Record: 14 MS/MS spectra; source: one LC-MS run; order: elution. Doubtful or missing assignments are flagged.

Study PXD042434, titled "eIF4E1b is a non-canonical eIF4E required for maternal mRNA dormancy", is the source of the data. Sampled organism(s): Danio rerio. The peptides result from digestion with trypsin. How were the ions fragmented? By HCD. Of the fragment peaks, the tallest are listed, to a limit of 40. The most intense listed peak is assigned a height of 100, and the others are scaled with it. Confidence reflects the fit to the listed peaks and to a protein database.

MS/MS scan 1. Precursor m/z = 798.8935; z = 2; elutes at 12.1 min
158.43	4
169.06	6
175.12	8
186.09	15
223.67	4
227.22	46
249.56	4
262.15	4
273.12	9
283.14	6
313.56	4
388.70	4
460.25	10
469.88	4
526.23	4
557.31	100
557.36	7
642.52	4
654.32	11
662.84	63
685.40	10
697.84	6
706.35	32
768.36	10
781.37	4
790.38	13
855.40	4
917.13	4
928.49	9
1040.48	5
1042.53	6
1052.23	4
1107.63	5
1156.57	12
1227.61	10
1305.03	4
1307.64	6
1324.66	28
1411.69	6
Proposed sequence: GQSPANNENKPPTSR, probability 99%
Molecular formula: C64H105N23O25 | Calculated mass: 1595.7652 Da | Precursor mass error: +4.5 ppm | Intensity explained: 77% | Measured neutral mass: 1595.772 Da
Peak annotations: 557.31 -> y5; 662.84 -> y12++; 706.35 -> y13++; 1324.66 -> y12; 186.09 -> b2; 790.38 -> p-NH3++; 1156.57 -> y10; 654.32 -> y12-NH3++; 460.25 -> y4; 685.40 -> y6; 1227.61 -> y11; 928.49 -> y8; 273.12 -> b3; 175.12 -> y1; 283.14 -> internal PAN; 169.06 -> b2-NH3; 1042.53 -> y9; 1411.69 -> y13; 697.84 -> y13-NH3++; 1307.64 -> y12-NH3; 1040.48 -> b10; 526.23 -> internal PANNE; 262.15 -> y2

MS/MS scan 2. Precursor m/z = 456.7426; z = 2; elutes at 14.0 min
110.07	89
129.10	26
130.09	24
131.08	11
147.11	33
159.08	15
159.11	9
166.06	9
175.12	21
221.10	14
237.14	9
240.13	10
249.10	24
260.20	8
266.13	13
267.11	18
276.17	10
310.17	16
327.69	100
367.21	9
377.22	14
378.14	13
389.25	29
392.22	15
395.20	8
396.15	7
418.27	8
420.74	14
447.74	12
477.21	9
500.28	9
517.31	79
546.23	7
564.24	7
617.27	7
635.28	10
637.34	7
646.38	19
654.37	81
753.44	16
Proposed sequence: EHEVSALK, probability 99%
Molecular formula: C39H65N11O14 | Calculated mass: 911.4712 Da | Precursor mass error: -0.7 ppm | Intensity explained: 38% | Measured neutral mass: 911.471 Da
Peak annotations: 110.07 -> immonium H; 147.11 -> y1; 129.10 -> y1-H2O; 249.10 -> b2-H2O; 130.09 -> y1-NH3; 646.38 -> y6; 267.11 -> b2; 392.22 -> y7++; 378.14 -> b3-H2O; 447.74 -> p-H2O++; 635.28 -> b6-H2O; 477.21 -> b4-H2O; 260.20 -> y2; 418.27 -> y4; 564.24 -> b5-H2O; 396.15 -> b3
Likely also present: ASVHQLTR, 2+, precursor 456.26. Ions: 159.08 -> b2; 175.12 -> y1; 276.17 -> y2; 389.25 -> y3; 395.20 -> b4; 517.31 -> y4; 654.37 -> y5; 753.44 -> y6

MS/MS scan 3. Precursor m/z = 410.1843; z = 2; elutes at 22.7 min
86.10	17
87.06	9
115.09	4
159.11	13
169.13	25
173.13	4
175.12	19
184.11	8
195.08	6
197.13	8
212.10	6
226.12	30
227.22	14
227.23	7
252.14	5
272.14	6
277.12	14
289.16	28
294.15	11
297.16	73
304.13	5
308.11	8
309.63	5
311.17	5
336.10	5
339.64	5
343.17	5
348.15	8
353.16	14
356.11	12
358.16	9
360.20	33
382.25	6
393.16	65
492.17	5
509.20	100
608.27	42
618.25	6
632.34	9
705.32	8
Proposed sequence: NPVC[+45.9877]ANR, probability 90%
Measured neutral mass: 818.354 Da
Peak annotations: 509.20 -> y4; 608.27 -> y5; 360.20 -> y3; 289.16 -> y2; 169.13 -> internal PV-CO; 175.12 -> y1; 353.16 -> y6++; 294.15 -> b3-NH3; 87.06 -> a1; 184.11 -> a2; 705.32 -> y6; 197.13 -> internal PV; 212.10 -> b2; 272.14 -> y2-NH3; 195.08 -> b2-NH3; 343.17 -> y3-NH3; 492.17 -> y4-NH3; 311.17 -> b3

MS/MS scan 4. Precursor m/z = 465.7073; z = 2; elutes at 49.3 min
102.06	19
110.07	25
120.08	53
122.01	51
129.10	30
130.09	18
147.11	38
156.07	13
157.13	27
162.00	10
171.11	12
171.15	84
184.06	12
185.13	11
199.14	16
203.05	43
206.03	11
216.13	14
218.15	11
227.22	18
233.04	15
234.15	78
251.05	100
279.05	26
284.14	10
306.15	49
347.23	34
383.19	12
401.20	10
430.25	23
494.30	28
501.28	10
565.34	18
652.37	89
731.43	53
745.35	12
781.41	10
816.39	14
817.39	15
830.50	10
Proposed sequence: C[+45.9877]ESAFLSK, probability 90%
Measured neutral mass: 929.400 Da
Peak annotations: 251.05 -> a2; 652.37 -> y6; 234.15 -> y2; 120.08 -> immonium F; 122.01 -> a1; 306.15 -> internal SAF; 147.11 -> y1; 347.23 -> y3; 129.10 -> y1-H2O; 494.30 -> y4; 279.05 -> b2; 102.06 -> immonium E; 130.09 -> y1-NH3; 565.34 -> y5; 216.13 -> y2-H2O; 781.41 -> y7

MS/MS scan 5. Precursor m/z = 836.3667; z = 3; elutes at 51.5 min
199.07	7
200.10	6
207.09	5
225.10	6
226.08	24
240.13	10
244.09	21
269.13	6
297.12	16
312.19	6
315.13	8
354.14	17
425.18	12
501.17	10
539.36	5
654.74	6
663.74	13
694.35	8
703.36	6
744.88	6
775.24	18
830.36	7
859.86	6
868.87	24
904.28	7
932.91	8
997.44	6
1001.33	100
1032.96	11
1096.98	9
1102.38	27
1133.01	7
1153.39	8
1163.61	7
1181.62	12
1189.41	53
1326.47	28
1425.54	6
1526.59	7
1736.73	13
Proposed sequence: ENAGAAEKPITVHSTPEGC[+45.9877]SSAC[+45.9877]R, probability 90%
Measured neutral mass: 2506.078 Da
Peak annotations: 1001.33 -> y9; 1189.41 -> y11; 1326.47 -> y12; 1102.38 -> y10; 226.08 -> b2-H2O; 868.87 -> y16++; 244.09 -> b2; 775.24 -> y7; 354.14 -> b4-H2O; 297.12 -> b3-H2O; 663.74 -> y12++; 1736.73 -> y16; 425.18 -> b5-H2O; 1181.62 -> b12; 1032.96 -> y19++; 501.17 -> y9++; 1096.98 -> y21++; 932.91 -> y17++; 694.35 -> b14-H2O++; 315.13 -> b3; 904.28 -> y8; 1163.61 -> b12-H2O; 1526.59 -> y14; 830.36 -> p-H2O+++; 200.10 -> internal AGA; 225.10 -> internal HS; 1425.54 -> y13; 859.86 -> y16-H2O++; 654.74 -> y12-H2O++; 997.44 -> y18++; 312.19 -> internal PIT; 744.88 -> b15-H2O++; 703.36 -> b14++; 207.09 -> internal HS-H2O

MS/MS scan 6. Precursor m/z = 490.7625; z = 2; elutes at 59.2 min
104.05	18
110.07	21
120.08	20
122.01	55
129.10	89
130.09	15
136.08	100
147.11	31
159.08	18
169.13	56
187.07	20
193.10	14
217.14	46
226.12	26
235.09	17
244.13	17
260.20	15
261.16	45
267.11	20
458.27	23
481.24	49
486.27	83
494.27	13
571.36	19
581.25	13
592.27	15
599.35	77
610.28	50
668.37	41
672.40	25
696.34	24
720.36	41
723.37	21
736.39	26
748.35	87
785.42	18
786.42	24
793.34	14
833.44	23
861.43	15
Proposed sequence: LMEILM(+15.99)SK, probability 90%
Molecular formula: C42H77N9O13S2 | Calculated mass: 979.5082 Da | Precursor mass error: +2.3 ppm | Intensity explained: 20% | Measured neutral mass: 979.510 Da
Peak annotations: 129.10 -> y1-H2O; 217.14 -> a2; 147.11 -> y1; 736.39 -> y6; 672.40 -> y6-CH4SO; 104.05 -> immonium M; 130.09 -> y1-NH3; 494.27 -> y4

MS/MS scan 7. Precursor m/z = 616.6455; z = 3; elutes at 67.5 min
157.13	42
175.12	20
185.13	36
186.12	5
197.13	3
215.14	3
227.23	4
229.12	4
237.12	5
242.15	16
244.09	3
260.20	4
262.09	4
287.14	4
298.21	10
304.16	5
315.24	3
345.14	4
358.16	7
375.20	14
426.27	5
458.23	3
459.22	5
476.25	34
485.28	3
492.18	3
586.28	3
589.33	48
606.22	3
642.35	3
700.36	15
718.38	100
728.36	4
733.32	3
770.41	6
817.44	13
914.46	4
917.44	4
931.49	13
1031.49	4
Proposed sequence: ALLQTDQM(+15.99)NVELTAER, probability 99%
Molecular formula: C76H130N22O29S | Calculated mass: 1846.9095 Da | Precursor mass error: +2.8 ppm | Intensity explained: 91% | Measured neutral mass: 1846.915 Da
Peak annotations: 718.38 -> y6; 589.33 -> y5; 157.13 -> a2; 185.13 -> b2; 476.25 -> y4; 175.12 -> y1; 242.15 -> internal LQ; 700.36 -> y6-H2O; 375.20 -> y3; 931.49 -> y8; 817.44 -> y7; 298.21 -> b3; 770.41 -> b7; 304.16 -> y2; 426.27 -> b4; 459.22 -> y4-NH3; 345.14 -> internal QTD; 262.09 -> internal M(+15.99)N; 917.44 -> b8; 229.12 -> internal VE; 914.46 -> y8-NH3; 287.14 -> y2-NH3; 1031.49 -> b9; 458.23 -> internal LQTD; 215.14 -> internal LT; 492.18 -> internal TDQM(+15.99); 197.13 -> internal LT-H2O; 244.09 -> internal DQ; 642.35 -> b6

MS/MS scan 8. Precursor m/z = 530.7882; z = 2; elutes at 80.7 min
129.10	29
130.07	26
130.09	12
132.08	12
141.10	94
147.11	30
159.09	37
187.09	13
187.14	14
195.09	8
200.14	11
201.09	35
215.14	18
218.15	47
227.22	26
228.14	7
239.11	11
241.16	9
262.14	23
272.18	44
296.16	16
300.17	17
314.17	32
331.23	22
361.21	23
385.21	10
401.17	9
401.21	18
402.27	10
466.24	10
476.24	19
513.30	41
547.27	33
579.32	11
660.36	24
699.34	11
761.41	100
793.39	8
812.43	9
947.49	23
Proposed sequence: IWTLADVDK, probability 99%
Molecular formula: C49H77N11O15 | Calculated mass: 1059.5601 Da | Precursor mass error: +1.7 ppm | Intensity explained: 50% | Measured neutral mass: 1059.562 Da
Peak annotations: 761.41 -> y7; 272.18 -> a2; 159.09 -> immonium W; 547.27 -> y5; 147.11 -> y1; 129.10 -> y1-H2O; 660.36 -> y6; 947.49 -> y8; 262.14 -> y2; 361.21 -> y3; 476.24 -> y4; 215.14 -> internal TL; 401.21 -> internal TLAD; 300.17 -> b2; 187.14 -> internal TL-CO; 130.09 -> y1-NH3; 401.17 -> internal ADVD

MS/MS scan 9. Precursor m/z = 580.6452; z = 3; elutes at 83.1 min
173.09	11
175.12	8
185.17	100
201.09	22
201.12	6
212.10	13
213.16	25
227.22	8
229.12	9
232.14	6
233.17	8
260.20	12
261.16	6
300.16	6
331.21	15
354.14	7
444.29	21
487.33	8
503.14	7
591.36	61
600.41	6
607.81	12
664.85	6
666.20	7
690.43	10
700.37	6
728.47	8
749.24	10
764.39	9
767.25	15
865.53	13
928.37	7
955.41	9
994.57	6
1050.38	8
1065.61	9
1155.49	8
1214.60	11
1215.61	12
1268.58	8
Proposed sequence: LVEALC[+45.9877]AEHQINLIK, probability 90%
Measured neutral mass: 1738.914 Da
Peak annotations: 185.17 -> a2; 213.16 -> b2; 201.09 -> internal EA; 865.53 -> y7; 607.81 -> y10++; 1215.61 -> y10 isotope; 260.20 -> y2; 1214.60 -> y10; 173.09 -> internal EA-CO; 764.39 -> y13++; 229.12 -> internal VE; 1065.61 -> y9; 728.47 -> y6; 487.33 -> y4; 300.16 -> internal VEA; 994.57 -> y8; 600.41 -> y5; 201.12 -> internal VE-CO

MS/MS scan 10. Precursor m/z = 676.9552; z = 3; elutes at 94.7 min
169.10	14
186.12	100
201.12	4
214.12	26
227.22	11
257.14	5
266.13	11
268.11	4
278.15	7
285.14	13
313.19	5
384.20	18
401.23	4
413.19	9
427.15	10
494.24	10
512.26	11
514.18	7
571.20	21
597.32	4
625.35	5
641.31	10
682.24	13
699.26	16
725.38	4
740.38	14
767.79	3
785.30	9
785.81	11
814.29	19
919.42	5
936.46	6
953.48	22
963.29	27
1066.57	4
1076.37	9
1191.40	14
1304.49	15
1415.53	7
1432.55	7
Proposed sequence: NVVFHQLDIC[+45.9877]DQGSC[+45.9877]MK, probability 90%
Measured neutral mass: 2027.844 Da
Peak annotations: 186.12 -> a2; 963.29 -> y8; 214.12 -> b2; 953.48 -> b8; 571.20 -> y5; 814.29 -> y7; 384.20 -> internal VFH; 699.26 -> y6; 1304.49 -> y11; 1191.40 -> y10; 285.14 -> internal FH; 682.24 -> y6-NH3; 266.13 -> internal HQ; 785.81 -> y13++ isotope; 512.26 -> internal VFHQ; 427.15 -> y3; 494.24 -> internal HQLD; 785.30 -> y13++; 413.19 -> internal FHQ; 1076.37 -> y9; 1415.53 -> y12-NH3; 278.15 -> y2; 1432.55 -> y12; 514.18 -> y4; 936.46 -> b8-NH3; 313.19 -> b3; 257.14 -> internal FH-CO; 1066.57 -> b9; 725.38 -> b6; 597.32 -> b5

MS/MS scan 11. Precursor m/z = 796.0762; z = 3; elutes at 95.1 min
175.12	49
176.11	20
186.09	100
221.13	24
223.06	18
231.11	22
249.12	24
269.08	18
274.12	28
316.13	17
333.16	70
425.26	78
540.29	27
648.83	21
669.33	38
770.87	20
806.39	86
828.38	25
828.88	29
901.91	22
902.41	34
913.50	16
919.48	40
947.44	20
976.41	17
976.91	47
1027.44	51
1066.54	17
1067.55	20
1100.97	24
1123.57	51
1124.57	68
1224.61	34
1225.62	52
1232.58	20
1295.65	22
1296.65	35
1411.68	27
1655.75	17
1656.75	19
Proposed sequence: KLESDLVQIQGEVEDTVQEAR, probability 60%
Measured neutral mass: 2385.207 Da
Peak annotations: 175.12 -> y1; 669.33 -> b6-NH3; 1232.58 -> y11; 947.44 -> y8; 913.50 -> b8

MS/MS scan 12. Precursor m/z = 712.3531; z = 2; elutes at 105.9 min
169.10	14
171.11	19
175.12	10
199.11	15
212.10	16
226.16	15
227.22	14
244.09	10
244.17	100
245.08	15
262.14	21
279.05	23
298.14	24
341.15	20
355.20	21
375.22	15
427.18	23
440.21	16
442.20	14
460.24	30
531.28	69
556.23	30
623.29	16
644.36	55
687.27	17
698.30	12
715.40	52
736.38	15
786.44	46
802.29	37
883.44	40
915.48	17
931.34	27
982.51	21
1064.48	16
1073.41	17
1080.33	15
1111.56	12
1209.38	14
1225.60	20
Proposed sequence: TPNEVFLC[+45.9877]VLDK, probability 90%
Measured neutral mass: 1422.692 Da
Peak annotations: 883.44 -> y7; 982.51 -> y8; 262.14 -> y2; 1225.60 -> y10; 341.15 -> internal PNE; 171.11 -> a2; 440.21 -> internal PNEV; 623.29 -> y5; 199.11 -> b2; 375.22 -> y3; 736.38 -> y6; 442.20 -> b4; 1111.56 -> y9

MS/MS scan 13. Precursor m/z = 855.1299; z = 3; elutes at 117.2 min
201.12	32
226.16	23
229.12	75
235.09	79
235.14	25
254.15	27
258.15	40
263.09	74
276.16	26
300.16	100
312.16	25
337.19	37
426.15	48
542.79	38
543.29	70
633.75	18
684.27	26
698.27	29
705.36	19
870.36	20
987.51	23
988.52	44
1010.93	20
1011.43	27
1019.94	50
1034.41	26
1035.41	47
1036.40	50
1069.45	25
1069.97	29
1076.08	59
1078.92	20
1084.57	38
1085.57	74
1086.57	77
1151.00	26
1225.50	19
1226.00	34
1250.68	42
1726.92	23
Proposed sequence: VEALPVDLPEHIASASFETLAVVR, probability 60%
Measured neutral mass: 2562.368 Da
Peak annotations: 300.16 -> b3; 229.12 -> b2; 1076.08 -> y20++; 1250.68 -> y12; 201.12 -> a2; 312.16 -> internal PVD; 1726.92 -> y16

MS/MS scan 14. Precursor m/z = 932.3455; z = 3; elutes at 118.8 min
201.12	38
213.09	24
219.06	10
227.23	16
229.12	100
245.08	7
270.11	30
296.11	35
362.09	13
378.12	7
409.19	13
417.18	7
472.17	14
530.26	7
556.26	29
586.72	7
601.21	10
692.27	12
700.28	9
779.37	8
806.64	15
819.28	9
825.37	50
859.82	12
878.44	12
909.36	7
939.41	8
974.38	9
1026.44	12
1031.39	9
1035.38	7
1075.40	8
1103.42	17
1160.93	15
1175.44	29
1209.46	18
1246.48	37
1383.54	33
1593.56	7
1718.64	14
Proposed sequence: LDC[+45.9877]PDGSDEVSC[+45.9877]VHAC[+45.9877]SNPGDFLC[+45.9877]K, probability 90%
Measured neutral mass: 2794.015 Da
Peak annotations: 229.12 -> b2; 825.37 -> y7; 201.12 -> a2; 1246.48 -> y11; 296.11 -> y2; 1383.54 -> y12; 270.11 -> internal PDG; 1175.44 -> y10; 556.26 -> y4; 213.09 -> internal PD; 1209.46 -> y22++; 1103.42 -> y20++; 806.64 -> y22+++; 1160.93 -> y21++; 472.17 -> internal PDGSD; 1718.64 -> y15; 409.19 -> y3; 362.09 -> internal DC[+45.9877]P; 859.82 -> y15++; 1026.44 -> y9; 692.27 -> y12++; 601.21 -> internal PDGSDE; 1031.39 -> y18++; 939.41 -> y8; 530.26 -> internal PGDFL; 245.08 -> internal DE; 378.12 -> b3; 909.36 -> y16++; 417.18 -> internal PGDF